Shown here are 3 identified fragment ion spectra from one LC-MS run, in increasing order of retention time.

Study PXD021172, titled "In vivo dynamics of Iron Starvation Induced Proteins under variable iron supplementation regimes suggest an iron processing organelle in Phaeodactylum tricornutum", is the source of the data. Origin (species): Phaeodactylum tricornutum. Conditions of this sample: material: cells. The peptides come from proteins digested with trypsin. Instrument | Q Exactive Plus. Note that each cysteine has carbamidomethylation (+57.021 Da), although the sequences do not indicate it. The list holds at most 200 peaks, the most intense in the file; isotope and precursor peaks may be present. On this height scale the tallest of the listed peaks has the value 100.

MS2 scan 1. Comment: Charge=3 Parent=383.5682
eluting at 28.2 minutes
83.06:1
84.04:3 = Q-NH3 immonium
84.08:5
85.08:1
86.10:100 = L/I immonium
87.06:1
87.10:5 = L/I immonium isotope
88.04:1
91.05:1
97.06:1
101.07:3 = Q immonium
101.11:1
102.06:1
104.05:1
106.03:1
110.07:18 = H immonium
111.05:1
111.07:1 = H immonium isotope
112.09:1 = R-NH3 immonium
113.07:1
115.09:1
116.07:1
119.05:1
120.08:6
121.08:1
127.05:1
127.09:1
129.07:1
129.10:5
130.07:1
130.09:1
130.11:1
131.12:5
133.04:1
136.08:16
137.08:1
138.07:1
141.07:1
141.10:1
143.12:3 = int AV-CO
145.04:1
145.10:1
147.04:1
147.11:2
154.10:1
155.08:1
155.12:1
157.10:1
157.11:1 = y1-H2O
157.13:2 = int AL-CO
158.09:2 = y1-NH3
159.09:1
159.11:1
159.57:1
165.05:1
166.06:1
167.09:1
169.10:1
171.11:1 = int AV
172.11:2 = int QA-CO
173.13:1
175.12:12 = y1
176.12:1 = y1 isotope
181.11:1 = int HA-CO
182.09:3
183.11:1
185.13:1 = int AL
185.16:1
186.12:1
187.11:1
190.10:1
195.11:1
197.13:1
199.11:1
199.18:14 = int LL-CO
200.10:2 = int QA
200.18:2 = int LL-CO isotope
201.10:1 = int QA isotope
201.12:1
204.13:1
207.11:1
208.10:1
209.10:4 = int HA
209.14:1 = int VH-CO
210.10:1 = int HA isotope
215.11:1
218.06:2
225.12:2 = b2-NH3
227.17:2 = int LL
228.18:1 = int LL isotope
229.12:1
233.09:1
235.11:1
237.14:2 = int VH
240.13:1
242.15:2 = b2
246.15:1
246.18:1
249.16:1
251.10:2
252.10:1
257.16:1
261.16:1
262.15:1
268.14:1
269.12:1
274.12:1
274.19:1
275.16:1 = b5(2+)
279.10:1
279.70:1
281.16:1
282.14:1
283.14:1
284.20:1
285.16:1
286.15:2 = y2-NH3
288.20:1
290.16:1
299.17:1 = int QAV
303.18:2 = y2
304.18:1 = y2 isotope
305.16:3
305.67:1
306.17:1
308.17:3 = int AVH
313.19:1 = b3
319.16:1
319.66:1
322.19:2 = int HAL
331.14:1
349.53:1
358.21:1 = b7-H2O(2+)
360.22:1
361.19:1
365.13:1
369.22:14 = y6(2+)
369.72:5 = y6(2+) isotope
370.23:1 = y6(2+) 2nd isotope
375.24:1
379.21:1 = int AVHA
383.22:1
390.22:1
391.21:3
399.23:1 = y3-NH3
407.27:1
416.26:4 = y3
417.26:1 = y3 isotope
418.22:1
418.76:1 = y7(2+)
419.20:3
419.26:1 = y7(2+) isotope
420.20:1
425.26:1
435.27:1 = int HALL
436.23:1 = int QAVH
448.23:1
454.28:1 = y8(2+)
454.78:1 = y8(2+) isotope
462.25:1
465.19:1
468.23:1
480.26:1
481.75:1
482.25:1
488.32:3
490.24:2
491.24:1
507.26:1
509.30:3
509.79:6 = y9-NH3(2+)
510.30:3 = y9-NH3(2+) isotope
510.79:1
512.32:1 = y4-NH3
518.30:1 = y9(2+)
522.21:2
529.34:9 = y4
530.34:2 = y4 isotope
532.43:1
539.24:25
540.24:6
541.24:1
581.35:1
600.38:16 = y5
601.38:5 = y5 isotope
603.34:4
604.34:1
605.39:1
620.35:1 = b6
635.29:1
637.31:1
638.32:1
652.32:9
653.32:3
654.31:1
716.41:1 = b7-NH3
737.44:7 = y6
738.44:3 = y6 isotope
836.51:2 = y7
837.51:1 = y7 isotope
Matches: {"IQAVHALLQR": "99%"}
Mods: none; Calculated monoisotopic mass: 1147.6826 Da; Mass error: +0.2 ppm; Taxon: Phaeodactylum tricornutum

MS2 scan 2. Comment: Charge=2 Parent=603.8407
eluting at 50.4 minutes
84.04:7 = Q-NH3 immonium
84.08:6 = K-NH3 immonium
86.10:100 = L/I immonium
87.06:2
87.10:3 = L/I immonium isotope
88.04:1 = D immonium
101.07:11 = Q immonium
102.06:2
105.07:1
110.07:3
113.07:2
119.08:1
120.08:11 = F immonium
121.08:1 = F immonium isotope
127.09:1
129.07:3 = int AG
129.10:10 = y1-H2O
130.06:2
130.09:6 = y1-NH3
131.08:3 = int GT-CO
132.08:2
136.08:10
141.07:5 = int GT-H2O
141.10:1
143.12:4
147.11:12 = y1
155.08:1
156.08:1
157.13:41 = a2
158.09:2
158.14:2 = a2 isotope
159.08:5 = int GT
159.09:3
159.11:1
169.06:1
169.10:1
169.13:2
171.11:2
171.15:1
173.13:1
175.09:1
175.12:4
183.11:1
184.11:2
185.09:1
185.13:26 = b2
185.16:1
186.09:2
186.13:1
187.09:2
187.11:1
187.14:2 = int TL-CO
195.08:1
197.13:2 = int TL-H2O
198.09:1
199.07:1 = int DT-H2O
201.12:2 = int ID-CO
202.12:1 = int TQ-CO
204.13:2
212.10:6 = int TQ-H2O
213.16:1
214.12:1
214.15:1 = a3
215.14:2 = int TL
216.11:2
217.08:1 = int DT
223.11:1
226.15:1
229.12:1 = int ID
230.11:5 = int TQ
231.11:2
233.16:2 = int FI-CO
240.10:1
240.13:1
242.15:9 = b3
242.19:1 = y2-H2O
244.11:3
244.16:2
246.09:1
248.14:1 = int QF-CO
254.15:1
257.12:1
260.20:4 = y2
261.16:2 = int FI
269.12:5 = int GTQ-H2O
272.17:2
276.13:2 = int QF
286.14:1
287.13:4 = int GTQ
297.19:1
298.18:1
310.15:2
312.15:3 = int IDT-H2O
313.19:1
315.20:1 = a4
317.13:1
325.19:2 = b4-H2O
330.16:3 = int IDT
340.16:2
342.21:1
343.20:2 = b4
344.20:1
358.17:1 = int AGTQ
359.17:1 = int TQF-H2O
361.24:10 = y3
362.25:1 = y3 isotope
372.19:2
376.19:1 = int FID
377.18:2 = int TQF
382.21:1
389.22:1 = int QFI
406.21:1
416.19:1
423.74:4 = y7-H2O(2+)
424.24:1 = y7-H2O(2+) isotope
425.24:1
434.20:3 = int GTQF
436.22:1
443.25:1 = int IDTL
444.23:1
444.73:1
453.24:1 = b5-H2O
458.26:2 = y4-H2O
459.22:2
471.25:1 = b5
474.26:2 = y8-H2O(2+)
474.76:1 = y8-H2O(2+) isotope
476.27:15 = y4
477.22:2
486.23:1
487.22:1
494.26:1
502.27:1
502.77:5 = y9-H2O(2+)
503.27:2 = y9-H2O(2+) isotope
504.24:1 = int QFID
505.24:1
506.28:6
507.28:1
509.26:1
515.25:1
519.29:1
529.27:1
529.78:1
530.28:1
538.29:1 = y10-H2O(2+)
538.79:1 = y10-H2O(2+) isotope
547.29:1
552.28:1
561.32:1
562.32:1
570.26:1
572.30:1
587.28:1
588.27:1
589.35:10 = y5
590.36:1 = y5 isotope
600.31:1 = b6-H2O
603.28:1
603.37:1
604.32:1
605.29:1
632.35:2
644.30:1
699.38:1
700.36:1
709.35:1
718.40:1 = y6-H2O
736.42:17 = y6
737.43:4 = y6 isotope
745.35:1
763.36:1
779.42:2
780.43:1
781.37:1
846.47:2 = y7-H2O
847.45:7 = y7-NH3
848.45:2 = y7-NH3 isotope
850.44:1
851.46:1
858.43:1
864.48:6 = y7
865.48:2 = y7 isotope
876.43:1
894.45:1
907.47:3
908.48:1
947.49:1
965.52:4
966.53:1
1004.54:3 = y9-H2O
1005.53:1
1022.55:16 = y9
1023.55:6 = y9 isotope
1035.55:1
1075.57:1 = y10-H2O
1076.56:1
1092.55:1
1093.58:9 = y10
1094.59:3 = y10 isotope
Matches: {"LAGTQFIDTLK": "99%"}
Mods: none; Calculated monoisotopic mass: 1205.6656 Da; Mass error: +1.0 ppm; Taxon: Phaeodactylum tricornutum

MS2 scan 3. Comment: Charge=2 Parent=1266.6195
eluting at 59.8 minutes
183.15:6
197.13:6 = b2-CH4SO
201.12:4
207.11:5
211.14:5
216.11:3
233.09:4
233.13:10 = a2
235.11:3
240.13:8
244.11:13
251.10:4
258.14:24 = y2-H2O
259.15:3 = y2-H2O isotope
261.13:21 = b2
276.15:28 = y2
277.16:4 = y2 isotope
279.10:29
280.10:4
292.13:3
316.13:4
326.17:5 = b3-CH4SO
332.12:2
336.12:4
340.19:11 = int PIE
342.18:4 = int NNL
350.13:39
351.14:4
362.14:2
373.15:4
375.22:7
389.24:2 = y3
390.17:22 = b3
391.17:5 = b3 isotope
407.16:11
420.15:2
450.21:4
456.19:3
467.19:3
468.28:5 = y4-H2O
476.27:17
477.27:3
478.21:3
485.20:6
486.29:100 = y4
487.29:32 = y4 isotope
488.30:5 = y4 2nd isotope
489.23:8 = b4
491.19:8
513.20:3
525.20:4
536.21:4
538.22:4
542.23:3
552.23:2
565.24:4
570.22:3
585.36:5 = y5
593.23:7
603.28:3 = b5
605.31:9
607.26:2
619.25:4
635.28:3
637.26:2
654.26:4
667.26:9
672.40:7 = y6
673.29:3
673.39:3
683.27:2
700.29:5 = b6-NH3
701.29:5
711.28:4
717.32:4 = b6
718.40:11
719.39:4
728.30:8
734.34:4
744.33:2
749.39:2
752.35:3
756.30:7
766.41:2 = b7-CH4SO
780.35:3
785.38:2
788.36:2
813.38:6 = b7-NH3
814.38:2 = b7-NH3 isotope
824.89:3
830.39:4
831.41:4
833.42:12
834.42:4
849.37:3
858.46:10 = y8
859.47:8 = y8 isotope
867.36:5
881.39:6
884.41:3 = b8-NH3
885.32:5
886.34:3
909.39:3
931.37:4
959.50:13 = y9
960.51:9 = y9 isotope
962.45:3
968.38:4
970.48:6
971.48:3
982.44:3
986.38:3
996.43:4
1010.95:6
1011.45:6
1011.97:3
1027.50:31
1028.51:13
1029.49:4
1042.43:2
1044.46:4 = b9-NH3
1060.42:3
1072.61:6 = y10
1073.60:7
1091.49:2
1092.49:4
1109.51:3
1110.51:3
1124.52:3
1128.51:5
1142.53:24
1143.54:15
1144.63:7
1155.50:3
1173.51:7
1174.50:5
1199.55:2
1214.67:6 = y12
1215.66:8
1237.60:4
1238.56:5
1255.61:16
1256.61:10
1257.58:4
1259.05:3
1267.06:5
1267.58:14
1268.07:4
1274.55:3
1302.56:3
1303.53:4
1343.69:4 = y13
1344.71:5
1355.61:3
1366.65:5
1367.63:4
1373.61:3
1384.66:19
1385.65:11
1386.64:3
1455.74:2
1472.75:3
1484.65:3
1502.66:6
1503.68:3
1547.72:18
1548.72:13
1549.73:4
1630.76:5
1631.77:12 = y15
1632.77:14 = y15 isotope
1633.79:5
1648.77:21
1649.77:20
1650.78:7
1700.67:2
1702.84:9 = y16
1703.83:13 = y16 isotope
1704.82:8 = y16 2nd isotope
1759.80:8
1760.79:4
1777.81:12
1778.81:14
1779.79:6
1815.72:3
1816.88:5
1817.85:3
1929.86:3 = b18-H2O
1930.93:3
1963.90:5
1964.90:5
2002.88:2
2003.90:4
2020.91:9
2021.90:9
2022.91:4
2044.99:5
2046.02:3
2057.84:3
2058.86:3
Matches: {"M(+15.99)LEVNNLACQEAALTGESVPIEK": "99%"}
Mods: oxidation on M1; Calculated monoisotopic mass: 2531.2247 Da; Mass error: -0.1 ppm; Taxon: Phaeodactylum tricornutum